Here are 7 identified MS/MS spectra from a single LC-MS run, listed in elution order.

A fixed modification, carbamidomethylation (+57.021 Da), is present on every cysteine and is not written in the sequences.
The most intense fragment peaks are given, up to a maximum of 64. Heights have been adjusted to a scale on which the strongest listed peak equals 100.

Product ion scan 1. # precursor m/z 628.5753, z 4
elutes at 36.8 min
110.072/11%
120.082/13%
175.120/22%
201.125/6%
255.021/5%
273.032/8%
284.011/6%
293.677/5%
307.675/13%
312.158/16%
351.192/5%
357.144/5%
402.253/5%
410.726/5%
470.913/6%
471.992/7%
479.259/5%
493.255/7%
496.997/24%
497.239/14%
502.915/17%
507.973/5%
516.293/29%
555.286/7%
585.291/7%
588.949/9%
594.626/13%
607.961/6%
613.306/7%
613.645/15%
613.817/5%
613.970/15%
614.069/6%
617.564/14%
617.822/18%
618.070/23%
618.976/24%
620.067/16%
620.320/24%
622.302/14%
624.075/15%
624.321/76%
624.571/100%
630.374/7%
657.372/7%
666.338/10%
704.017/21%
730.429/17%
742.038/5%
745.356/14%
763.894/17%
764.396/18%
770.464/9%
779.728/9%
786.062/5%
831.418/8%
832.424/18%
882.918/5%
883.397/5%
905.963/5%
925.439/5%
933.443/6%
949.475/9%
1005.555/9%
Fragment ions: 175.120: y1; 402.253: y3; 516.293: y4; 730.429: y6; 1005.555: y8; 763.894: y12²⁺; 832.424: y13²⁺; 555.286: y13³⁺; 905.963: y14²⁺; 949.475: y15²⁺; 307.675: b5²⁺; 351.192: b6²⁺; 493.255: b8²⁺; 502.915: b12³⁺; 594.626: b14³⁺; 704.017: b17³⁺; 779.728: b19³⁺; 831.418: b7-NH3; 745.356: b12-NH3²⁺; 882.918: b14-NH3²⁺; 933.443: b15-NH3²⁺; 624.075: precursor-H2O⁴⁺; 624.321: precursor-NH3⁴⁺; 110.072: H immonium; 120.082: F immonium; 624.571: precursor-NH3⁴⁺ isotope; 764.396: y12²⁺ isotope
Suggested sequence: ARRTESFHSYRDFQTINLNR
Conf.: 90%
Monoisotopic mass: 2510.2527 Da

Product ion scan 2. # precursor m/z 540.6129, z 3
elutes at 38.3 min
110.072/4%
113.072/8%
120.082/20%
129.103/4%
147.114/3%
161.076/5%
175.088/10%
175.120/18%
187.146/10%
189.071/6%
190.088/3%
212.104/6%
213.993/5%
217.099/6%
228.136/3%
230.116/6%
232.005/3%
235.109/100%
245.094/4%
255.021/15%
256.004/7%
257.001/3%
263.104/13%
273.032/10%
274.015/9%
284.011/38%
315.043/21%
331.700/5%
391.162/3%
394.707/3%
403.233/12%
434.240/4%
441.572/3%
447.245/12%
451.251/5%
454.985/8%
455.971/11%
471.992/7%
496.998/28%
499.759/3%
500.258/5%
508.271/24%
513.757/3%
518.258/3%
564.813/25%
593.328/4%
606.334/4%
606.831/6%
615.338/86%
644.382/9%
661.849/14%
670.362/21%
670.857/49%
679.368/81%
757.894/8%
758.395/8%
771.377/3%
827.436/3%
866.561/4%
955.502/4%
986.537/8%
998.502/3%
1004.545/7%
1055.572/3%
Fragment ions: 175.120: y1; 403.233: y3; 518.258: y4; 394.707: y6²⁺; 451.251: y7²⁺; 508.271: y8²⁺; 564.813: y9²⁺; 615.338: y10²⁺; 679.368: y11²⁺; 263.104: b2; 391.162: b3; 771.377: y6-NH3; 998.502: y8-NH3; 499.759: y8-NH3²⁺; 606.334: y10-H2O²⁺; 606.831: y10-NH3²⁺; 670.362: y11-H2O²⁺; 670.857: y11-NH3²⁺; 245.094: b2-H2O; 235.109: a2; 212.104: int(QT-H2O); 228.136: int(IN); 230.116: int(QT); 120.082: F immonium
Suggested sequence: DFQTINLNRN[Deamidated]VER
Conf.: 95%
Monoisotopic mass: 1618.8063 Da

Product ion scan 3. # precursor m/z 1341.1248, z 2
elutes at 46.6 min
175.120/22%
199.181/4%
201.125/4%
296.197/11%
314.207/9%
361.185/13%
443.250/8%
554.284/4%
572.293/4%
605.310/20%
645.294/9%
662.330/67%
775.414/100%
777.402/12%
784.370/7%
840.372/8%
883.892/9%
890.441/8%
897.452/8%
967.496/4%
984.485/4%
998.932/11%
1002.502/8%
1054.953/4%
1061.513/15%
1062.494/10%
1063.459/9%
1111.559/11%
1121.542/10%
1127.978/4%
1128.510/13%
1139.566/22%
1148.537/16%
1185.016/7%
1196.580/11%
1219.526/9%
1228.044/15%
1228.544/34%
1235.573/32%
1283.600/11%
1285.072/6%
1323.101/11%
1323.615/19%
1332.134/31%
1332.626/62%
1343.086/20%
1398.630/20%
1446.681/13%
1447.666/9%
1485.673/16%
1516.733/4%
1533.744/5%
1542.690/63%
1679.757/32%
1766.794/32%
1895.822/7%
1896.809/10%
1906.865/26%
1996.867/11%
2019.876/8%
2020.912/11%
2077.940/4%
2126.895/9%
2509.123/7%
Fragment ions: 175.120: y1; 361.185: y3; 605.310: y5; 662.330: y6; 775.414: y7; 890.441: y8; 1061.513: y10; 1148.537: y11; 1235.573: y12; 1398.630: y13; 1485.673: y14; 1542.690: y15; 1679.757: y16; 840.372: y16²⁺; 1766.794: y17; 883.892: y17²⁺; 1895.822: y18; 1996.867: y19; 998.932: y19²⁺; 1063.459: y20²⁺; 1127.978: y21²⁺; 1228.044: y23²⁺; 314.207: b3; 1002.502: b9; 1139.566: b10; 1196.580: b11; 1283.600: b12; 1446.681: b13; 1906.865: b18; 645.294: y6-NH3; 1054.953: y20-NH3²⁺; 1219.526: y23-NH3²⁺; 296.197: b3-H2O; 897.452: b8-H2O; 984.485: b9-H2O; 1121.542: b10-H2O; 199.181: a2; 1332.134: precursor-H2O²⁺; 1332.626: precursor-NH3²⁺; 201.125: int(LS); 443.250: int(LSLE); 1228.544: y23²⁺ isotope; 1896.809: y18 isotope
Suggested sequence: ILSLEETESHGSYSSGNDIGPFGER
Conf.: 99%
Monoisotopic mass: 2680.2253 Da

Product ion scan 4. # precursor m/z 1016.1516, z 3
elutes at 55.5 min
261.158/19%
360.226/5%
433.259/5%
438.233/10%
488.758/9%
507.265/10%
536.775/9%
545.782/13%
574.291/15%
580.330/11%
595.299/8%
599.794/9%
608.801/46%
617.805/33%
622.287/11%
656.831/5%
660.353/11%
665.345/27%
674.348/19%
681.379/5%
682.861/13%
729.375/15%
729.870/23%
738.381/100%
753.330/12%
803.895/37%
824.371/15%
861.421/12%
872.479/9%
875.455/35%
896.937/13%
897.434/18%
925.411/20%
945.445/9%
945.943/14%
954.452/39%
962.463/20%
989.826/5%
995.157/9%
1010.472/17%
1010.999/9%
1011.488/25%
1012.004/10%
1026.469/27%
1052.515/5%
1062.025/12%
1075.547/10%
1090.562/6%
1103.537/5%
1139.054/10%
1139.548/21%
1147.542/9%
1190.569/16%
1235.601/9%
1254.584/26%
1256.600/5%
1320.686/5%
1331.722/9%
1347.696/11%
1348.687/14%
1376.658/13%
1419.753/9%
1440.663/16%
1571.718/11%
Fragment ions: 261.158: y2; 360.226: y3; 507.265: y4; 622.287: y5; 753.330: y6; 824.371: y7; 925.411: y8; 1026.469: y9; 1139.548: y10; 1254.584: y11; 1440.663: y12; 1571.718: y13; 433.259: b3; 580.330: b4; 681.379: b5; 875.455: b7; 438.233: b7²⁺; 488.758: b8²⁺; 1090.562: b9; 545.782: b9²⁺; 574.291: b10²⁺; 617.805: b11²⁺; 1347.696: b12; 674.348: b12²⁺; 738.381: b13²⁺; 803.895: b14²⁺; 896.937: b15²⁺; 954.452: b16²⁺; 1010.999: b17²⁺; 861.421: y8-CH4SO; 962.463: y9-CH4SO; 1376.658: y12-CH4SO; 536.775: b9-H2O²⁺; 608.801: b11-H2O²⁺; 665.345: b12-H2O²⁺; 729.375: b13-H2O²⁺; 729.870: b13-NH3²⁺; 945.445: b16-H2O²⁺; 945.943: b16-NH3²⁺; 1052.515: b18-H2O²⁺; 1103.537: b19-NH3²⁺; 1139.054: b20-NH3²⁺; 1010.472: precursor-NH3³⁺; 897.434: b15²⁺ isotope; 1348.687: b12 isotope
Suggested sequence: RYLFTGHTNGSIQMWDLTTAMDM[Oxidation]VNK
Conf.: 99%
Monoisotopic mass: 3045.4147 Da

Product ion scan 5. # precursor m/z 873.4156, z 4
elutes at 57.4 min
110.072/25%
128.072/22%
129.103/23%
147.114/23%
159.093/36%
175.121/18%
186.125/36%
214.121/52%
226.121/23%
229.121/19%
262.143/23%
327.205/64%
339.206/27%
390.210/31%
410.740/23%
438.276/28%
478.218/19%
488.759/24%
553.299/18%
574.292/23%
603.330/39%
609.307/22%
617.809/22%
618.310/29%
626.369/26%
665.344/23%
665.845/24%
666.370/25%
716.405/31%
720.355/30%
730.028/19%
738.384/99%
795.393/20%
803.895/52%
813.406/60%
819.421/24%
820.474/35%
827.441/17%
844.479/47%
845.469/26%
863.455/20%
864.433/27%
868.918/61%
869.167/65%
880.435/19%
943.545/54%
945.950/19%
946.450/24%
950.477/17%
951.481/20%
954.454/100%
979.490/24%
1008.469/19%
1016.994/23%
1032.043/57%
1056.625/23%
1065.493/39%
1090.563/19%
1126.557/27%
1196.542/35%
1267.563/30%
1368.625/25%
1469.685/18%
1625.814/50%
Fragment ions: 147.114: y1; 262.143: y2; 478.218: y4; 720.355: y6; 819.421: y7; 950.477: y8; 1065.493: y9; 1196.542: y10; 1267.563: y11; 1368.625: y12; 1469.685: y13; 738.384: b6; 488.759: b8²⁺; 1090.563: b9; 574.292: b10²⁺; 617.809: b11²⁺; 803.895: b14²⁺; 954.454: b16²⁺; 129.103: y1-H2O; 665.344: b12-H2O²⁺; 665.845: b12-NH3²⁺; 795.393: b14-NH3²⁺; 945.950: b16-NH3²⁺; 868.918: precursor-NH3⁴⁺; 110.072: H immonium; 159.093: W immonium; 618.310: b11²⁺ isotope; 869.167: precursor-NH3⁴⁺ isotope; 946.450: b16-NH3²⁺ isotope; 951.481: y8 isotope
Suggested sequence: RYLFTGHTNGSIQMWDLTTAMDMVNKSEDK at M+1
Conf.: 90%
Monoisotopic mass: 3488.6163 Da

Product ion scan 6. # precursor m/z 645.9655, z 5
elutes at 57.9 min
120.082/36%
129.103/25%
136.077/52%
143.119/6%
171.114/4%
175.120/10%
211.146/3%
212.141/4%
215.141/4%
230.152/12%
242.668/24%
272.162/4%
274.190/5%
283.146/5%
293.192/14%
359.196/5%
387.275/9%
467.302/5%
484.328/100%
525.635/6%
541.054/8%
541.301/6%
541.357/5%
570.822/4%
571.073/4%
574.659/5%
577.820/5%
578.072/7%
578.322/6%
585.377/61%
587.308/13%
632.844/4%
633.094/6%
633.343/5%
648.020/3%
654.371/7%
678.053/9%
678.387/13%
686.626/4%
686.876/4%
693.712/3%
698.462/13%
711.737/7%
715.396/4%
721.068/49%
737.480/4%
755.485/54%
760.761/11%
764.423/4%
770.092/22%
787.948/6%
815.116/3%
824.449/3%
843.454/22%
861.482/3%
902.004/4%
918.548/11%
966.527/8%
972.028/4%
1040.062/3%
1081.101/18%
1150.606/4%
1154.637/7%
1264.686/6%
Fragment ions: 175.120: y1; 274.190: y2; 387.275: y3; 484.328: y4; 242.668: y4²⁺; 585.377: y5; 293.192: y5²⁺; 698.462: y6; 755.485: y7; 918.548: y8; 230.152: b2; 359.196: b3; 587.308: b5; 654.371: b17³⁺; 678.053: b18³⁺; 1081.101: b19²⁺; 721.068: b19³⁺; 1154.637: b20²⁺; 770.092: b20³⁺; 824.449: b21³⁺; 1264.686: b22²⁺; 843.454: b22³⁺; 467.302: y4-NH3; 737.480: y7-H2O; 212.141: b2-H2O; 143.119: int(GI-CO); 171.114: int(GI); 211.146: int(PL); 215.141: int(IT); 272.162: int(GIT); 120.082: F immonium; 136.077: Y immonium; 678.387: b18³⁺ isotope
Suggested sequence: TKELDLRGVSINVLRHEAEFYGITPLVR
Conf.: 99%
Monoisotopic mass: 3224.7670 Da

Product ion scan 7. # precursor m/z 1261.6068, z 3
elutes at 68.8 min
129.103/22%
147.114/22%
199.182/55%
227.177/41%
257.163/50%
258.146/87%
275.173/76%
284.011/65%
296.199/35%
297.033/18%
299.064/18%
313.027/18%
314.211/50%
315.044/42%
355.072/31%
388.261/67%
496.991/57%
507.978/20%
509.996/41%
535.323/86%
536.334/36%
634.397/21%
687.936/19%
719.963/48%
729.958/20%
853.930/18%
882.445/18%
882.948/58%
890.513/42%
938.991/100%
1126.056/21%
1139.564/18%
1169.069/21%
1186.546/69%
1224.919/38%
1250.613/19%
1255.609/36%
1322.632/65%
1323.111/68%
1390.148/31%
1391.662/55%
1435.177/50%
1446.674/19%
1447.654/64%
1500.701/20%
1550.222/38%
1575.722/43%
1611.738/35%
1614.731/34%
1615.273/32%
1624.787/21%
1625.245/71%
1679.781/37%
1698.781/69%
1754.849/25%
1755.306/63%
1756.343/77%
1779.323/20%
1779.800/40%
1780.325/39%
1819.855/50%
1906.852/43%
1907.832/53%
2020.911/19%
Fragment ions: 147.114: y1; 275.173: y2; 388.261: y3; 535.323: y4; 634.397: y5; 890.513: y7; 853.930: y14²⁺; 882.445: y15²⁺; 938.991: y16²⁺; 1169.069: y21²⁺; 1250.613: y22²⁺; 1322.632: y24²⁺; 227.177: b2; 314.211: b3; 1139.564: b10; 1446.674: b13; 1906.852: b18; 1754.849: b32²⁺; 129.103: y1-H2O; 257.163: y2-H2O; 258.146: y2-NH3; 296.199: b3-H2O; 1323.111: b25-H2O²⁺; 199.182: a2; 1255.609: precursor-H2O³⁺
Suggested sequence: ILSLEETESHGSYSSGNDIGPFGERDDQQVFIQK
Conf.: 90%
Monoisotopic mass: 3781.7707 Da

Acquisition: Sample species: Homo sapiens. Proteins were proteolysed with trypsin. Fragmentation | HCD.